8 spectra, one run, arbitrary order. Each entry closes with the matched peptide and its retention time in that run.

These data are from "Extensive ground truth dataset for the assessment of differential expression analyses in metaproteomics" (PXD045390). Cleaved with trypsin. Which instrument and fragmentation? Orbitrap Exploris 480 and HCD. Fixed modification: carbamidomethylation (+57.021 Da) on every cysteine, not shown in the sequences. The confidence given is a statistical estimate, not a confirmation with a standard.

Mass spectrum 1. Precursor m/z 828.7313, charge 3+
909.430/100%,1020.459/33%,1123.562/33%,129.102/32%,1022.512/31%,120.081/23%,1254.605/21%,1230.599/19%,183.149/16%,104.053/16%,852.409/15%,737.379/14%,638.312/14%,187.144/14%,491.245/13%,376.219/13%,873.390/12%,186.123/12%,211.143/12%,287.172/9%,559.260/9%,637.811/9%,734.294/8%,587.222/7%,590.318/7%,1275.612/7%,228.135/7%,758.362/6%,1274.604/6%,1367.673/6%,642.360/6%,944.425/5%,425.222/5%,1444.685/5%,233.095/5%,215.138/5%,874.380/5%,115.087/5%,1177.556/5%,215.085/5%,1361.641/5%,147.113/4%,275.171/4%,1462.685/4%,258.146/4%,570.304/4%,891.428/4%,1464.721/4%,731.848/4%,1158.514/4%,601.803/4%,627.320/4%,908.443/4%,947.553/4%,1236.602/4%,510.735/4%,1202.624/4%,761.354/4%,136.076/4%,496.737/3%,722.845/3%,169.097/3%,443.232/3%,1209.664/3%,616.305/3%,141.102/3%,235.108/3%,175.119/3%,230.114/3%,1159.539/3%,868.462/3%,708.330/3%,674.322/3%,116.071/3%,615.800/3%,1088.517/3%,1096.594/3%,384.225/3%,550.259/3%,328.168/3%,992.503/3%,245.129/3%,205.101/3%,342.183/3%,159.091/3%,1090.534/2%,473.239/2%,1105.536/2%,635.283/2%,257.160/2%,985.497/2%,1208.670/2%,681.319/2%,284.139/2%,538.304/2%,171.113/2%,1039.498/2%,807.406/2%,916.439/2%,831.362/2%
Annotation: y1+ = 147.113, y2+ = 275.171, y3+ = 376.219, y4+ = 491.245, y5+ = 590.318, y6+ = 737.379, y7+ = 852.409, y8+ = 909.430, y9+ = 1022.512, y10+ = 1123.562, y11+ = 1254.605, y12+ = 1367.673, y13+ = 1464.721, b3+ = 287.172, b4+ = 384.225, b5+ = 570.304, b6+ = 627.320, b7+ = 758.362, b8+ = 873.390, b9+ = 1020.459, b9++ = 510.735, b10++ = 559.260, b11+ = 1230.599, b11++ = 615.800, b12+ = 1361.641, b12++ = 681.319, b13+ = 1462.685, b13++ = 731.848, b20++ = 1105.536, y1-H2O+ = 129.102, y2-H2O+ = 257.160, y2-NH3+ = 258.146, y4-H2O+ = 473.239, y8-H2O+ = 891.428, y11-H2O+ = 1236.602, b10-H2O++ = 550.259, b13-H2O+ = 1444.685, b13-H2O++ = 722.845, internal-IG = 171.113, internal-PI-CO = 183.149, internal-GK = 186.123, internal-TI-CO = 187.144, internal-MT-CO = 205.101, internal-PI = 211.143, internal-MT-H2O = 215.085, internal-TI = 215.138, internal-TQ = 230.114, internal-MT = 233.095, internal-FP = 245.129, internal-PW = 284.139, internal-PIM = 342.183, internal-PIMT = 443.232, internal-PWGMDF = 734.294, Imm-M = 104.053, Imm-F = 120.081, Imm-W = 159.091, b11++ isotope = 616.305
Candidate: TGKPWGMDFPIMTIGDFVDTQK (99%)
Eluted at 122.5 min

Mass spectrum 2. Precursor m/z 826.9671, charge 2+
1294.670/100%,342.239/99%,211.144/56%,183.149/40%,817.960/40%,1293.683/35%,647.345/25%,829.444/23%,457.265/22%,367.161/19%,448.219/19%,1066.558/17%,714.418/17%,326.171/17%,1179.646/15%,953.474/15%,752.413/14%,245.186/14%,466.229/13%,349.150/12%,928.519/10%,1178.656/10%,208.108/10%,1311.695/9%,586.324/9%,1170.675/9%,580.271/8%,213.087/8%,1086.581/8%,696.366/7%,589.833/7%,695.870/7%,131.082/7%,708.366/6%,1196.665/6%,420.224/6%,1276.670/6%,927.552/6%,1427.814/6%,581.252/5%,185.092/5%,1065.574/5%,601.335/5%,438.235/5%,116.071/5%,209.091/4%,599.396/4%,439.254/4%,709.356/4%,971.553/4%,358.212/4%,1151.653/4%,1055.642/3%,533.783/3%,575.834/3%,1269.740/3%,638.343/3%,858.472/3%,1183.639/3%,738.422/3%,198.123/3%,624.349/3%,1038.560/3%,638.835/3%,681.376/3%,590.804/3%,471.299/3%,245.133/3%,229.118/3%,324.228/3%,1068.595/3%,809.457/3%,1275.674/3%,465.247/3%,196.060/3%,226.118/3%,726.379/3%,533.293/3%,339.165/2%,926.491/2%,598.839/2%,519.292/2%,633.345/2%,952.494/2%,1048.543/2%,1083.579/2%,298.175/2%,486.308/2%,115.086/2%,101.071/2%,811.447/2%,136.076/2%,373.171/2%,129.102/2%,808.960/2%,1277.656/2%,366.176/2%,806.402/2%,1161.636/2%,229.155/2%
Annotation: y2+ = 245.186, y3+ = 342.239, y4+ = 457.265, y8+ = 927.552, y9+ = 1055.642, y10+ = 1170.675, y11+ = 1269.740, y13+ = 1427.814, y13++ = 714.418, b2+ = 226.118, b7+ = 726.379, b10+ = 1083.579, b11+ = 1196.665, b11++ = 598.839, b12+ = 1311.695, y3-H2O+ = 324.228, y4-H2O+ = 439.254, b2-H2O+ = 208.108, b2-NH3+ = 209.091, b4-H2O+ = 366.176, b4-NH3+ = 367.161, b5-H2O+ = 465.247, b5-NH3+ = 466.229, b6-H2O+ = 580.271, b6-NH3+ = 581.252, b7-H2O+ = 708.366, b7-NH3+ = 709.356, b8-NH3+ = 806.402, b9-H2O+ = 952.494, b9-NH3+ = 953.474, b10-H2O+ = 1065.574, b10-NH3+ = 1066.558, b10-H2O++ = 533.293, b10-NH3++ = 533.783, b11-H2O+ = 1178.656, b11-NH3+ = 1179.646, b11-H2O++ = 589.833, b12-H2O+ = 1293.683, b12-NH3+ = 1294.670, b12-H2O++ = 647.345, b13-H2O++ = 695.870, b13-NH3++ = 696.366, b14-H2O++ = 752.413, a1+ = 101.071, a2+ = 198.123, prec-H2O++ = 817.960, internal-PL-CO = 183.149, internal-DP-CO = 185.092, internal-PL = 211.144, internal-DP = 213.087, internal-LD = 229.118, internal-LDP = 326.171, internal-PFL = 358.212, internal-GTVD = 373.171, internal-PFLL = 471.299, internal-KPFL = 486.308, internal-PFLLD = 586.324
Candidate: QPGTVDKPFLLDPLL (99%)
Eluted at 121.6 min

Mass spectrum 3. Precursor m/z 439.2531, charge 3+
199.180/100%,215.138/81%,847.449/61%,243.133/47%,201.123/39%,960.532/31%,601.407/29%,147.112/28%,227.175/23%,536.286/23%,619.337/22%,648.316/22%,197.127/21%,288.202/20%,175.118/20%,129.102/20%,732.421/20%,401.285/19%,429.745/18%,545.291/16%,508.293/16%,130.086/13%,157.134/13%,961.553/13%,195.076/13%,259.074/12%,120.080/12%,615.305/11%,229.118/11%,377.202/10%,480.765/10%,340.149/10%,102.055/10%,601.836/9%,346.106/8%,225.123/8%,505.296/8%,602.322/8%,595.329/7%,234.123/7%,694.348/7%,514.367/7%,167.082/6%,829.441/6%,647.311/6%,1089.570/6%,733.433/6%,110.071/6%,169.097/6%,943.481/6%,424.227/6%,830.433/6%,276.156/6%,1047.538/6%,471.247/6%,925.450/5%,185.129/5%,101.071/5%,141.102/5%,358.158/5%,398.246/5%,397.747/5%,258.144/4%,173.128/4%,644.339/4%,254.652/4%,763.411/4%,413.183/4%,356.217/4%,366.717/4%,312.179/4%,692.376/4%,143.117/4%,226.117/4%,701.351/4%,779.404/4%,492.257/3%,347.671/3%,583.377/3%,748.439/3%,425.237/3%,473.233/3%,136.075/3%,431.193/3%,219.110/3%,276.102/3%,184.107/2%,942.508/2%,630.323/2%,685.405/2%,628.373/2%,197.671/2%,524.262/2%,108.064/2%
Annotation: y1+ = 147.112, y2+ = 276.156, y3+ = 377.202, y4+ = 505.296, y5+ = 619.337, y6+ = 732.421, y6++ = 366.717, y7+ = 847.449, y7++ = 424.227, y8+ = 960.532, y8++ = 480.765, y9+ = 1089.570, y9++ = 545.291, y10++ = 601.836, b2+ = 227.175, b3+ = 356.217, y1-H2O+ = 129.102, y1-NH3+ = 130.086, y2-H2O+ = 258.144, y7-H2O+ = 829.441, y9-H2O++ = 536.286, a2+ = 199.180, internal-EID-H2O = 340.149, internal-EID = 358.158, internal-NKTE = 473.233, Imm-E = 102.055
Candidate: IIEIDLNKTEK (99%)
Eluted at 63.5 min

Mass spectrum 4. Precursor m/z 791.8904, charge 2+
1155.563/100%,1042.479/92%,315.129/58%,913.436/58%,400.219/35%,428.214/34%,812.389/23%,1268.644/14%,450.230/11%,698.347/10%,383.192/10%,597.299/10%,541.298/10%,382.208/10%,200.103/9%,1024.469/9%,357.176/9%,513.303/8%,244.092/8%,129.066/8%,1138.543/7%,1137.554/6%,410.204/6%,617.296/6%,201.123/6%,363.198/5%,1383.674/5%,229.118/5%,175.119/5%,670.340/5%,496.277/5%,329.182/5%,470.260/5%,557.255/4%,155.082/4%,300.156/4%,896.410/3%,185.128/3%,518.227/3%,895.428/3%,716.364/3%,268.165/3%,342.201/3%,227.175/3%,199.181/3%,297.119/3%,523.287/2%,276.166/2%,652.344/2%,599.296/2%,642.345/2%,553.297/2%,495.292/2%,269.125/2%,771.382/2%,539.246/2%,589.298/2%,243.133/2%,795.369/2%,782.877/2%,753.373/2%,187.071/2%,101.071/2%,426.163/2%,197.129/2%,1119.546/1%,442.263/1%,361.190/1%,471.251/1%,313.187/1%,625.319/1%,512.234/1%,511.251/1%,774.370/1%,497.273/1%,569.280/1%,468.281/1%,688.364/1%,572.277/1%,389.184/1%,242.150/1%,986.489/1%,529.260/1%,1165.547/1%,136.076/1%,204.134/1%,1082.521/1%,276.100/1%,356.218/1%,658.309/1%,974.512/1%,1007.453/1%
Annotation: y1+ = 175.119, y2+ = 276.166, y3+ = 363.198, y4+ = 450.230, y5+ = 597.299, y6+ = 698.347, y7+ = 812.389, y8+ = 913.436, y9+ = 1042.479, y10+ = 1155.563, y11+ = 1268.644, y12+ = 1383.674, b2+ = 129.066, b3+ = 200.103, b4+ = 315.129, b5+ = 428.214, b6+ = 541.298, b7+ = 670.340, b8+ = 771.382, y7-NH3+ = 795.369, y8-H2O+ = 895.428, y8-NH3+ = 896.410, y9-H2O+ = 1024.469, y10-H2O+ = 1137.554, y10-NH3+ = 1138.543, y10-H2O++ = 569.280, b4-H2O+ = 297.119, b5-H2O+ = 410.204, b6-H2O+ = 523.287, b8-H2O+ = 753.373, a2+ = 101.071, a5+ = 400.219, a6+ = 513.303, a7+ = 642.345, prec-H2O++ = 782.877, internal-AD = 187.071, internal-IL-CO = 199.181, internal-DI-CO = 201.123, internal-IL = 227.175, internal-DI = 229.118, internal-LE = 243.133, internal-GAD = 244.092, internal-ADI = 300.156, internal-DIL = 342.201, internal-ILE = 356.218, internal-GADI = 357.176
Candidate: AGADILETNTFSSTR (99%)
Eluted at 81.2 min

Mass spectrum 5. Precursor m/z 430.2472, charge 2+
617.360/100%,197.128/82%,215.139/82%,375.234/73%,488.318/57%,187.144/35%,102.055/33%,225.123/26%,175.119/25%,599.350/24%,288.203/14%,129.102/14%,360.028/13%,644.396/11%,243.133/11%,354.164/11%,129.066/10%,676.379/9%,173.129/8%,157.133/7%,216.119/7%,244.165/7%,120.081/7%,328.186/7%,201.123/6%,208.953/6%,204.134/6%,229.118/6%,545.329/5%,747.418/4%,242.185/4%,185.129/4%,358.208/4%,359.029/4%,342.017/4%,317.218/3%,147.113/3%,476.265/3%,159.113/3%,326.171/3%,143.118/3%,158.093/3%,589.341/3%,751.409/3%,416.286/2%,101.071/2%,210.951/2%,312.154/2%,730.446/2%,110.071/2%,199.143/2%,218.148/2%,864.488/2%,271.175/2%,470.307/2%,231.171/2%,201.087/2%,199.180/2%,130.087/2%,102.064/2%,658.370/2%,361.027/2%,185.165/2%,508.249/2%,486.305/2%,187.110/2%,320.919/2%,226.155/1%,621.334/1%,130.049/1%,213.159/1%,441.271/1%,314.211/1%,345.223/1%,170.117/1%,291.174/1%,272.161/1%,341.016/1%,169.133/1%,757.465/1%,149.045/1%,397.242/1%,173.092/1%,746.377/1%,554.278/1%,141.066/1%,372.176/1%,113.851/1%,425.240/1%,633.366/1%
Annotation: y1+ = 175.119, y2+ = 288.203, y3+ = 375.234, y4+ = 488.318, y5+ = 617.360, y6+ = 730.446, b2+ = 243.133, b3+ = 372.176, y1-NH3+ = 158.093, y2-NH3+ = 271.175, y3-NH3+ = 358.208, y4-H2O+ = 470.307, y5-H2O+ = 599.350, b2-H2O+ = 225.123, b3-H2O+ = 354.164, b5-H2O+ = 554.278, a1+ = 102.055, a2+ = 215.139, internal-LS-CO = 173.129, internal-LS = 201.123
Candidate: EIELSLR (98%)
Eluted at 73.8 min

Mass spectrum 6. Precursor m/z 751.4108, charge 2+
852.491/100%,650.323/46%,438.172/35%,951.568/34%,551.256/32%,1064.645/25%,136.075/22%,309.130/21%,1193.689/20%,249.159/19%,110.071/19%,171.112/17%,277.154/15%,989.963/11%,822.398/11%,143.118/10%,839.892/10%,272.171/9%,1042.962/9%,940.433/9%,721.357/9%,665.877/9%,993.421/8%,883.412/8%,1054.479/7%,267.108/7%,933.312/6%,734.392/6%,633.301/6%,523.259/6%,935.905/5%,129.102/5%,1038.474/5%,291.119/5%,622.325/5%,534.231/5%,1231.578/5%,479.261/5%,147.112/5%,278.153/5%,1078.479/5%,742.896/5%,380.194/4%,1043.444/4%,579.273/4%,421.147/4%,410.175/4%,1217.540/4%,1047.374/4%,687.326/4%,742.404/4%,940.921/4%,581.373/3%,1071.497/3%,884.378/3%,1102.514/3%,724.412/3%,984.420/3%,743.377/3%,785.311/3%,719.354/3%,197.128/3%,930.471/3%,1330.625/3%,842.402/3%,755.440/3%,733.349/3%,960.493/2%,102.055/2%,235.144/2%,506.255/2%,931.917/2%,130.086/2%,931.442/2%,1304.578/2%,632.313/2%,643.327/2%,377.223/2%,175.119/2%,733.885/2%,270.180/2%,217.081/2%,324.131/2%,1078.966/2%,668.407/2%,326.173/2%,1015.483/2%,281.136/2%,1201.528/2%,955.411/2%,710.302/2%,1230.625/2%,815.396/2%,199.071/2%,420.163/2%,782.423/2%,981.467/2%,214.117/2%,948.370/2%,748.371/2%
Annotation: y1+ = 175.119, y2+ = 272.171, y5+ = 581.373, y6+ = 668.407, y7+ = 755.440, y8+ = 852.491, y9+ = 951.568, y10+ = 1064.645, y11+ = 1193.689, y12++ = 665.877, b3+ = 309.130, b4+ = 438.172, b5+ = 551.256, b6+ = 650.323, b3-H2O+ = 291.119, b4-H2O+ = 420.163, b4-NH3+ = 421.147, b5-NH3+ = 534.231, b6-H2O+ = 632.313, b6-NH3+ = 633.301, a3+ = 281.136, a4+ = 410.175, a5+ = 523.259, a6+ = 622.325, prec-H2O++ = 742.404, prec-NH3++ = 742.896, internal-VP = 197.128, internal-HE = 267.108, internal-GHE = 324.131, internal-HEI = 380.194, internal-HEIV = 479.261, Imm-E = 102.055, Imm-H = 110.071
Candidate: NGHEIVPSSPLVPR (99%)
Eluted at 67.9 min

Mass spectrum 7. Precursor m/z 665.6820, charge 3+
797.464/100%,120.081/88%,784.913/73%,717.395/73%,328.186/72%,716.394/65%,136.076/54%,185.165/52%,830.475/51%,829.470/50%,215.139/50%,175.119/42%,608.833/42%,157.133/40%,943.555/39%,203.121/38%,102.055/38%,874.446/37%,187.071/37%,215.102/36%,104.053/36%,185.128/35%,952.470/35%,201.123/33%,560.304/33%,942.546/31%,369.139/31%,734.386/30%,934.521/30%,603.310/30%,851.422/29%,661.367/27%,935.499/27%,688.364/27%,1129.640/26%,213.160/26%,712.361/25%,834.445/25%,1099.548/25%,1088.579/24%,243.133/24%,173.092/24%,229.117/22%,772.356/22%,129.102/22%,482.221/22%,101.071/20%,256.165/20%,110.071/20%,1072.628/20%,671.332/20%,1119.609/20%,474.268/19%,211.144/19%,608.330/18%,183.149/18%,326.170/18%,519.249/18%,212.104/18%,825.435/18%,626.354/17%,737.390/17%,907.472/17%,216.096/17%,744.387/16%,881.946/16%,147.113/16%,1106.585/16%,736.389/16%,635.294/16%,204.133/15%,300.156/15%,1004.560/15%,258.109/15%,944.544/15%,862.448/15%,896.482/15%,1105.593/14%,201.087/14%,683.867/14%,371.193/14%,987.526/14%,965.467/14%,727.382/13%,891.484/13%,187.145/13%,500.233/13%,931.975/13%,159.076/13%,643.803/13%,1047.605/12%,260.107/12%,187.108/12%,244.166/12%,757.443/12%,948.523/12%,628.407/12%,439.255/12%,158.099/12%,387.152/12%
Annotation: y1+ = 147.113, y2+ = 204.133, y6+ = 560.304, y7+ = 688.364, y8+ = 851.422, y9+ = 952.470, y10+ = 1099.548, b2+ = 185.128, b3+ = 256.165, b8+ = 712.361, b9+ = 825.435, b10+ = 896.482, y1-H2O+ = 129.102, y2-NH3+ = 187.108, y7-NH3+ = 671.332, a2+ = 157.133, Imm-Q = 101.071, Imm-E = 102.055, Imm-F = 120.081, Imm-Y = 136.076
Candidate: ALAAQGAELAFTYQGDALGK (90%)
Further peaks fit a co-eluting peptide: EAGELILEAVER/2 at m/z 664.86, with y1+ = 175.119, b2+ = 201.087, b3+ = 258.109, b4+ = 387.152, y4+ = 474.268, b5+ = 500.233, y5+ = 603.310, y6+ = 716.394
Eluted at 104.1 min

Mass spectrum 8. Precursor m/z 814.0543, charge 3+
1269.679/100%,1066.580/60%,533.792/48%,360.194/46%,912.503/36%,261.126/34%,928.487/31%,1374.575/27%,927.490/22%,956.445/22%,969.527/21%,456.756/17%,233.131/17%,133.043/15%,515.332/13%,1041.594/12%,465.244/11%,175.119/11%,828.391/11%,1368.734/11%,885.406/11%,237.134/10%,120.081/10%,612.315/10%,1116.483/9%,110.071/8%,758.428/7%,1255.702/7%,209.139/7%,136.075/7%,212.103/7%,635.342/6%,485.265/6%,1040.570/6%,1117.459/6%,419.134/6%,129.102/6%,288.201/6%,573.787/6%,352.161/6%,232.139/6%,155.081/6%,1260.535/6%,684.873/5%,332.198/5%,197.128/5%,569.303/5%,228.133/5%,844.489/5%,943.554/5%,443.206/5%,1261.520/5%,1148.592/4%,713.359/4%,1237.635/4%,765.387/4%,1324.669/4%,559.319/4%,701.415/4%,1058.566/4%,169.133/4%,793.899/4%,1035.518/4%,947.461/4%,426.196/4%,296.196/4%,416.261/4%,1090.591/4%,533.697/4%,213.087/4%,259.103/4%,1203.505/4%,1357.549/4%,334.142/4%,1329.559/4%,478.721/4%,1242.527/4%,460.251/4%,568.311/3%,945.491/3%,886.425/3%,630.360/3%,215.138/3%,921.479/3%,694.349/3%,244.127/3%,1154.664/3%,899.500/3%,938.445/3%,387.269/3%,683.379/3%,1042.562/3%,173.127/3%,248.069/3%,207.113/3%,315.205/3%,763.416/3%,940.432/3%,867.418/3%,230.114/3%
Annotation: y1+ = 175.119, y2+ = 288.201, y3+ = 387.269, y5+ = 515.332, y6+ = 701.415, y7+ = 758.428, y9+ = 912.503, y9++ = 456.756, y10+ = 969.527, y10++ = 485.265, y11+ = 1066.580, y11++ = 533.792, y13+ = 1237.635, y14+ = 1324.669, b2+ = 237.134, b3+ = 352.161, b4+ = 465.244, b4++ = 233.131, b5+ = 612.315, b6+ = 713.359, b7+ = 828.391, b8+ = 885.406, b8++ = 443.206, b9+ = 956.445, b9++ = 478.721, b10+ = 1116.483, b11+ = 1203.505, b12+ = 1260.535, b13+ = 1374.575, b9-H2O+ = 938.445, b12-H2O+ = 1242.527, b13-NH3+ = 1357.549, a2+ = 209.139, internal-PG = 155.081, internal-NP = 212.103, internal-GAV = 228.133, internal-CS = 248.069, internal-SGN = 259.103, internal-CSGN = 419.134, Imm-H = 110.071, Imm-F = 120.081, Imm-C(cam) = 133.043
Candidate: HVDIFTDGACSGNPGPGGWGAVLR (99%)
Further peaks fit a co-eluting peptide: M(ox)IVPNDVTIAVIDGR/2 at m/z 814.94, with y2+ = 232.139, b2+ = 261.126, b3+ = 360.194, y4+ = 460.251, y5+ = 559.319, y8+ = 844.489, y9+ = 943.554, y12+ = 1269.679
Eluted at 105.0 min